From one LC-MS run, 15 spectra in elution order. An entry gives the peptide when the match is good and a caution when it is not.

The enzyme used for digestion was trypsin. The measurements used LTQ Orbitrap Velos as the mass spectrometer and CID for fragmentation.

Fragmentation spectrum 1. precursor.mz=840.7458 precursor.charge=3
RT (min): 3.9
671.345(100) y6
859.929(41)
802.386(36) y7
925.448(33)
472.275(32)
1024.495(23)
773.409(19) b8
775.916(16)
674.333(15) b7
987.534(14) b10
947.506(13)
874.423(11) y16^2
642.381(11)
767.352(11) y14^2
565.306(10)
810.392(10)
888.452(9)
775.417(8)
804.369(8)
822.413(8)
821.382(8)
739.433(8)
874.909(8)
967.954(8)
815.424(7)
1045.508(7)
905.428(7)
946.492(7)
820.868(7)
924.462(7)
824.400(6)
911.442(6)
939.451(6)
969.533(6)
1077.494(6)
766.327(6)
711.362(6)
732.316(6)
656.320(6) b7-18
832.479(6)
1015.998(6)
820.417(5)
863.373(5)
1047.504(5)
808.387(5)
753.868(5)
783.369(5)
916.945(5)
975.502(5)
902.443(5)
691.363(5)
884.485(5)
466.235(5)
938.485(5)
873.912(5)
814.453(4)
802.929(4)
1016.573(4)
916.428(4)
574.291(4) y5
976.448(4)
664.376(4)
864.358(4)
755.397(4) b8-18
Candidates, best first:
1. TTDVTGVVTLSEGVEMVMPGDNIR, 90%
Elemental formula: C105H178N28O39S2; Mass error: -3.6 ppm; Bonds covered: 6 of 23

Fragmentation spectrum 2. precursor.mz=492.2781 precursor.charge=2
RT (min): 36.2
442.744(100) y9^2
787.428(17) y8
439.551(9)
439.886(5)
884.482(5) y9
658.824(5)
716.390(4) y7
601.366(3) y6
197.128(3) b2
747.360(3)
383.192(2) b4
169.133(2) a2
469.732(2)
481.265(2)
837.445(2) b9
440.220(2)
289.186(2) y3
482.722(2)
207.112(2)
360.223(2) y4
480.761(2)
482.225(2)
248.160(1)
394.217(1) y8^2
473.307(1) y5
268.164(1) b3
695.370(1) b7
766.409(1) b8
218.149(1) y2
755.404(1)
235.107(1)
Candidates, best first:
1. VPADQIAAAK, 50%
2. VPADQLAAAK, 50%
The sequence fits with Ile and with Leu.

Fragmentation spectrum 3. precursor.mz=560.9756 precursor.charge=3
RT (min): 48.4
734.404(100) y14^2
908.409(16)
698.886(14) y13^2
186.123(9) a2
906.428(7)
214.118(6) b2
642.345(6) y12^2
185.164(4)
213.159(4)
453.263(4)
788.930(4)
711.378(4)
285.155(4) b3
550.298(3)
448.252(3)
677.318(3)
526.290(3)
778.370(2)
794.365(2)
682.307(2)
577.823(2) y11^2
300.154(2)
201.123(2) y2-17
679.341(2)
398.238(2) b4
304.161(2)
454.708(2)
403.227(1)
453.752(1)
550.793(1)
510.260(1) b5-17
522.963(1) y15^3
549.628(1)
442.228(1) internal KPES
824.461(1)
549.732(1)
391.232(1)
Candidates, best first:
1. NVALEEPVKPESAVAK, 90%
Elemental formula: C74H125N19O25; Mass error: -2.6 ppm; Bonds covered: 5 of 15

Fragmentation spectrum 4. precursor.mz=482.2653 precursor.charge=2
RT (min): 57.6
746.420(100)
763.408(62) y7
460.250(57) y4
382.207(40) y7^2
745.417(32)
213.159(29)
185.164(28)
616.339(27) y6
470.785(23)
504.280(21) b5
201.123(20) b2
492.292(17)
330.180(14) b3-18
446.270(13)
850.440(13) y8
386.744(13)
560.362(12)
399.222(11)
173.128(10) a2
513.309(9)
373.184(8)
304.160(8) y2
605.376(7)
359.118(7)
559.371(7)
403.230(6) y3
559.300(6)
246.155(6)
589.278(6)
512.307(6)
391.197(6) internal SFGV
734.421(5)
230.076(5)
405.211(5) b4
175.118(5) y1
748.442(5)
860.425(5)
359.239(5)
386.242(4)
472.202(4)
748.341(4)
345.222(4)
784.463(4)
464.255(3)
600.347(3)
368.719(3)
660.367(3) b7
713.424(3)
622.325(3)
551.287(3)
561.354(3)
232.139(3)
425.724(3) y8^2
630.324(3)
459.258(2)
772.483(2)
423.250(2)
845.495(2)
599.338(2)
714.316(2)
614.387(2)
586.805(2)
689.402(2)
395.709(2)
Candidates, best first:
1. ISFGVGVER, 99%
Elemental formula: C43H70N12O13; Mass error: -2.6 ppm; Bonds covered: 8 of 8

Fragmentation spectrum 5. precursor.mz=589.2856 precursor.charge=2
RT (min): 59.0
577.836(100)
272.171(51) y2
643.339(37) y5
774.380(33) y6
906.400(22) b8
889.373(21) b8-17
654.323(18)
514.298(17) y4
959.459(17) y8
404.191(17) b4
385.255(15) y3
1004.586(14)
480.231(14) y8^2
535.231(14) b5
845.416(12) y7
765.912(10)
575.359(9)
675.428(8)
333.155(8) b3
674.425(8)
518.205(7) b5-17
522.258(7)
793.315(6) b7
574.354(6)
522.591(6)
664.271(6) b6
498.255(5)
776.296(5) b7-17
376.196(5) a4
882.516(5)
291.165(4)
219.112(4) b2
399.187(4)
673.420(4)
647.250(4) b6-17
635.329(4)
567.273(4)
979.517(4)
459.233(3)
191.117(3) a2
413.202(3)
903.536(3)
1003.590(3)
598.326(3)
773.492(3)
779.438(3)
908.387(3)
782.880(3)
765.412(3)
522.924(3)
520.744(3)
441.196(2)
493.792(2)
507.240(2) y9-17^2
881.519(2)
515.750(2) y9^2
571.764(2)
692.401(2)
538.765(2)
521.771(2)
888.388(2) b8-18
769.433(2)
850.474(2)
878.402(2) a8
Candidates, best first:
1. FANAMEEIPR, 99%
Elemental formula: C51H80N14O16S; Mass error: -2.6 ppm; Bonds covered: 8 of 9

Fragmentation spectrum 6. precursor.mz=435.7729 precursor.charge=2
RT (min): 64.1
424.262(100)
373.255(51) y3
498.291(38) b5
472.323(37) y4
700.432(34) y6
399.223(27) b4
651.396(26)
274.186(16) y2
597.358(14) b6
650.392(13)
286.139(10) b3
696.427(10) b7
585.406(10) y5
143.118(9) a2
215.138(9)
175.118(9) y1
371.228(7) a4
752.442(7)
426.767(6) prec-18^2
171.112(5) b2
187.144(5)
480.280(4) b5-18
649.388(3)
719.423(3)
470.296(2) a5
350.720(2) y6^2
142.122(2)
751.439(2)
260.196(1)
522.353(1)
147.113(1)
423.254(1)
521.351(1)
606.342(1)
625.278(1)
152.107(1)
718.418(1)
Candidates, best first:
1. GLDLVVVR, 99%
Elemental formula: C39H71N11O11; Mass error: -2.5 ppm; Bonds covered: 6 of 7

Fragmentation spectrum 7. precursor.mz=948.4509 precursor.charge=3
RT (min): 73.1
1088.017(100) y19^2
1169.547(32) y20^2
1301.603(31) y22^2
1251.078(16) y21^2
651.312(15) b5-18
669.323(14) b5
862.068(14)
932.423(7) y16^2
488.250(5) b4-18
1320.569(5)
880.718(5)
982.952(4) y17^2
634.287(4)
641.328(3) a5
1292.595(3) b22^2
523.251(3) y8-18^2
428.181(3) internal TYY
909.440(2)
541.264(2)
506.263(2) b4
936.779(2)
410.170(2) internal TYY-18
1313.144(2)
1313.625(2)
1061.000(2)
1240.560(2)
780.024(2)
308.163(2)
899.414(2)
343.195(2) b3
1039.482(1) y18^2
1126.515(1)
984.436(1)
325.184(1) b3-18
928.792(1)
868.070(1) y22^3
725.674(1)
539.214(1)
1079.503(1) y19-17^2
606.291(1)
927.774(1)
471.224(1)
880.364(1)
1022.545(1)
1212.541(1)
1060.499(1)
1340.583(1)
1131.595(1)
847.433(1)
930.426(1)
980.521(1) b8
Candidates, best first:
1. LQTYYPITPASDESTIMEEHNYIK, 90%
Elemental formula: C127H191N29O43S; Mass error: -2.2 ppm; Bonds covered: 8 of 23

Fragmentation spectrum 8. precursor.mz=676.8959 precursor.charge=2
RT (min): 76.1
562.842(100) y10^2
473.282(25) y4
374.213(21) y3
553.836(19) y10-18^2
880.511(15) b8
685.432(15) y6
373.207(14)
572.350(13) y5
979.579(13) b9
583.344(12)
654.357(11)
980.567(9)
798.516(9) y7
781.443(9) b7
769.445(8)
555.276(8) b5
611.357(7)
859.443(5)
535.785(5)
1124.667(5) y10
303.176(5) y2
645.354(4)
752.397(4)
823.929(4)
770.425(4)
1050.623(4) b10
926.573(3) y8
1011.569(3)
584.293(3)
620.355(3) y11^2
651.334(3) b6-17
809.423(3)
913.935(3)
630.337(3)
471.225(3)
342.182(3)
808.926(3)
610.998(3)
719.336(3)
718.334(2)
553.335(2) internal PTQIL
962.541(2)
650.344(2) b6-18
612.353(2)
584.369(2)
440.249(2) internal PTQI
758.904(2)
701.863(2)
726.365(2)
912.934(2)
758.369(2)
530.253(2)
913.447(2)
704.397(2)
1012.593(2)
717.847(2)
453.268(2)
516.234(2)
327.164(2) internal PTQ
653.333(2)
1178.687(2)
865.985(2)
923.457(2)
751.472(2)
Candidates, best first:
1. IDPTQILVVAQR, 99%
Elemental formula: C60H105N17O18; Mass error: -3.8 ppm; Bonds covered: 9 of 11

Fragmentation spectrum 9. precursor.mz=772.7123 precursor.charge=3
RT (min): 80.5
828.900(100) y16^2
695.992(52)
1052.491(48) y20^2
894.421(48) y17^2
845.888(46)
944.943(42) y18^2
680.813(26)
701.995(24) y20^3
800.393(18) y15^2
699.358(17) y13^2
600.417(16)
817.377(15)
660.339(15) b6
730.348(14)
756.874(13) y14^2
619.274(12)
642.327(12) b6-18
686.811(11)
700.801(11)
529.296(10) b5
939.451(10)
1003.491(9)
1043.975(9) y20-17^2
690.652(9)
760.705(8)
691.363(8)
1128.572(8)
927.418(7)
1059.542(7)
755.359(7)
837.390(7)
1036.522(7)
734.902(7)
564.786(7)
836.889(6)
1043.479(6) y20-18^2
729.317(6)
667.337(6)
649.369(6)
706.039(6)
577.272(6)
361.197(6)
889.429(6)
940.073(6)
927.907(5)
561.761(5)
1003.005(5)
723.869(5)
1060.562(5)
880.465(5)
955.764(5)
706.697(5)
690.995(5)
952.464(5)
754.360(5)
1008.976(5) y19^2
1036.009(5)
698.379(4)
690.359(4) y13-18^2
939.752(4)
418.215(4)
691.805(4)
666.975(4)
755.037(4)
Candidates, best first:
1. VISQTMGSDPSAIAFDAIEHAR, 90%
Elemental formula: C99H158N28O34S; Mass error: -2.8 ppm; Bonds covered: 8 of 21

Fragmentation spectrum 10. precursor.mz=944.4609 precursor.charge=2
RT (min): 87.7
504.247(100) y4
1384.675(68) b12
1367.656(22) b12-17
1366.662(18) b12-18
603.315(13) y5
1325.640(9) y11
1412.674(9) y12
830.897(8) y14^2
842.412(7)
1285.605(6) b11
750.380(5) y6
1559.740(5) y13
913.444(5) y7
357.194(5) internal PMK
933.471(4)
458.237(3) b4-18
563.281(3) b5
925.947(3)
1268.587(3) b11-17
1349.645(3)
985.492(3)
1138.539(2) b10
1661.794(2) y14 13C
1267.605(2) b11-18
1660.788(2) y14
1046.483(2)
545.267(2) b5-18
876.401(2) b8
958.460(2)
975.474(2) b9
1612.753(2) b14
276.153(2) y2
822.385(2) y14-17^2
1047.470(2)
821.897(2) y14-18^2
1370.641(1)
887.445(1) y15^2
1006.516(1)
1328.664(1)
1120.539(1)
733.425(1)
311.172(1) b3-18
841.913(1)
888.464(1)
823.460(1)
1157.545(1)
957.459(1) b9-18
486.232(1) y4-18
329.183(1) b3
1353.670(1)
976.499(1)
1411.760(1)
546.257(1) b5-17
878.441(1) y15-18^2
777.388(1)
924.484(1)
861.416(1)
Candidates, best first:
1. NLTFSPTDVYFVPMKE, 99%
Elemental formula: C88H130N18O26S; Mass error: -2.7 ppm; Bonds covered: 11 of 15

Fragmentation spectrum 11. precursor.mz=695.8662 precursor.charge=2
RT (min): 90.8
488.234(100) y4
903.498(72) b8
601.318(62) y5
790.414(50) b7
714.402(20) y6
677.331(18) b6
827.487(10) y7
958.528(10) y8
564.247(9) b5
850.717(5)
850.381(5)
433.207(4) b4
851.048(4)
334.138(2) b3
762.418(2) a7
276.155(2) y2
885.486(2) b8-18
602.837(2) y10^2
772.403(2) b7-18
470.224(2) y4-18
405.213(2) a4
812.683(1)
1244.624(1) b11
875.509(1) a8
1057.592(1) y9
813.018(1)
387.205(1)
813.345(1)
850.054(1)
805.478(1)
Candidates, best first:
1. ADFVMILLPDEK, 99%
Elemental formula: C64H103N13O19S; Mass error: -2.5 ppm; Bonds covered: 9 of 11

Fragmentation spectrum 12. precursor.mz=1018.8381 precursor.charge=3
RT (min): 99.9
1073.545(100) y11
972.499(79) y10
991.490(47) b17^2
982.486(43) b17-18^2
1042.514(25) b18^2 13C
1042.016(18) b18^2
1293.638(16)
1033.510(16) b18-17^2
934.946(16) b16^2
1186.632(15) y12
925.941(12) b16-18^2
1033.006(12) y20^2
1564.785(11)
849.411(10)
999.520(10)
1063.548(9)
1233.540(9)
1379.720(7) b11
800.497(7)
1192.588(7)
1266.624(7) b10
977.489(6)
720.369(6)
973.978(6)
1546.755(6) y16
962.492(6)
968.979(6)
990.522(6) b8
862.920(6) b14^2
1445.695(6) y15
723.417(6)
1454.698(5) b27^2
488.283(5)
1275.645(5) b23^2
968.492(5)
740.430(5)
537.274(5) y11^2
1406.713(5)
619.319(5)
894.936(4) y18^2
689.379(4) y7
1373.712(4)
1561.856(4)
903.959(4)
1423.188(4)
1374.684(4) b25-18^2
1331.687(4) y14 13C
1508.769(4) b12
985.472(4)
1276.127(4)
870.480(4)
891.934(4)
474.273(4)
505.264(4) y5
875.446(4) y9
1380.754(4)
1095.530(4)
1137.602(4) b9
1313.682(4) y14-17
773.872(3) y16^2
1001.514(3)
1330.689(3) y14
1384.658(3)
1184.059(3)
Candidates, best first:
1. ITDYDRLIFEIETDGSITPGEALSEAAK, 99%
Elemental formula: C134H212N32O49; Mass error: -5.1 ppm; Bonds covered: 14 of 27

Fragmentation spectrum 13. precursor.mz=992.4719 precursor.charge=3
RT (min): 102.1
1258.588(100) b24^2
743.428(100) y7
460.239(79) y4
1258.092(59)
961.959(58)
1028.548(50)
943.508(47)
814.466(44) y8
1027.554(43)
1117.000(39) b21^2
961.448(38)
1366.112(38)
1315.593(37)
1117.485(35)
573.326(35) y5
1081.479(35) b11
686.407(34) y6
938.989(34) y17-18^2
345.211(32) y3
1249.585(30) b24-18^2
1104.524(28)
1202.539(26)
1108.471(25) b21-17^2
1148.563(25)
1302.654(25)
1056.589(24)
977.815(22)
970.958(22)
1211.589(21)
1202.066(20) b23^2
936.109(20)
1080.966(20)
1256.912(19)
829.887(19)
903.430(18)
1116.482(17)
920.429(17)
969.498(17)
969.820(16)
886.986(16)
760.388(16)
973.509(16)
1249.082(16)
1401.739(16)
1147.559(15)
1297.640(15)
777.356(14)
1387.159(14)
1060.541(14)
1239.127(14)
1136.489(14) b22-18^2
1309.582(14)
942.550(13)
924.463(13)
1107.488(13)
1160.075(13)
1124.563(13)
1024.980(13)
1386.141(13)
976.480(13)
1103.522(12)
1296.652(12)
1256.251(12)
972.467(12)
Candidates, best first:
1. SEKGSMGFDAATETYVDMIQAGIIDPTK, 90%
Elemental formula: C128H203N31O46S2; Mass error: -0.0 ppm; Bonds covered: 7 of 27

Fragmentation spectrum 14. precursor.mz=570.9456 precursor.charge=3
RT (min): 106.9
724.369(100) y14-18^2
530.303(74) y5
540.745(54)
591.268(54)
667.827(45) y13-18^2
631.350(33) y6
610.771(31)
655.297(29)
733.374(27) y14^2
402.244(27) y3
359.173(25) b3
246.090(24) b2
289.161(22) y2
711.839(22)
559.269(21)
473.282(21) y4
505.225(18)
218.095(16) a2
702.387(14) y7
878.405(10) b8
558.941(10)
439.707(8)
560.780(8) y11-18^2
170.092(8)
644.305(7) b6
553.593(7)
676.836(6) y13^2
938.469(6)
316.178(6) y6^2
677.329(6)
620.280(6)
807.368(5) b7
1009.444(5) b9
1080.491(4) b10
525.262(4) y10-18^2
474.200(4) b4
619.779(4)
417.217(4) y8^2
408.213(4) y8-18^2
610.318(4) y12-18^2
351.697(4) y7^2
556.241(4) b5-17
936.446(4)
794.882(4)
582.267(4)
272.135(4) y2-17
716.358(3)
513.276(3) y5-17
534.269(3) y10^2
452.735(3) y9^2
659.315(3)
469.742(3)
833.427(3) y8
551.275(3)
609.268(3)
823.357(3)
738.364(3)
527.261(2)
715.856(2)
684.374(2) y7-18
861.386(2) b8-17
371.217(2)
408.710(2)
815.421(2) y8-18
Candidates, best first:
1. NMIDVAYAMATGALNR, 99%
Elemental formula: C72H119N21O23S2; Mass error: -4.6 ppm; Bonds covered: 12 of 15

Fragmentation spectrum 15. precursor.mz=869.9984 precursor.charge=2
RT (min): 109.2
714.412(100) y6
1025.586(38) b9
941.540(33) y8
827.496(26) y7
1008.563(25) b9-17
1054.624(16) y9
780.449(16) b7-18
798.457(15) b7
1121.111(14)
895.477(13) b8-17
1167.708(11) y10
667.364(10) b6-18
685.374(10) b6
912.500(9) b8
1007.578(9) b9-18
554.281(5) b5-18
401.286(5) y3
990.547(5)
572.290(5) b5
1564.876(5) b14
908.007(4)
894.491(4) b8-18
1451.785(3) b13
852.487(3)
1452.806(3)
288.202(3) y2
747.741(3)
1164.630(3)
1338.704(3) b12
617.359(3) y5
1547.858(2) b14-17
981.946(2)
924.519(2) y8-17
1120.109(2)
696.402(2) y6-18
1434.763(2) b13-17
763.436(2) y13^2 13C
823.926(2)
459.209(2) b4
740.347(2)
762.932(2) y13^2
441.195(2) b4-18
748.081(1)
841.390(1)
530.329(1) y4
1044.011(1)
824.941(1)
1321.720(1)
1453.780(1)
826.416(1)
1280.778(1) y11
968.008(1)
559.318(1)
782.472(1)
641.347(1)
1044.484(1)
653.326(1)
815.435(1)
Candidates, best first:
1. TIDEILLNLPSEIIR, 99%
Elemental formula: C78H135N19O25; Mass error: -3.1 ppm; Bonds covered: 12 of 14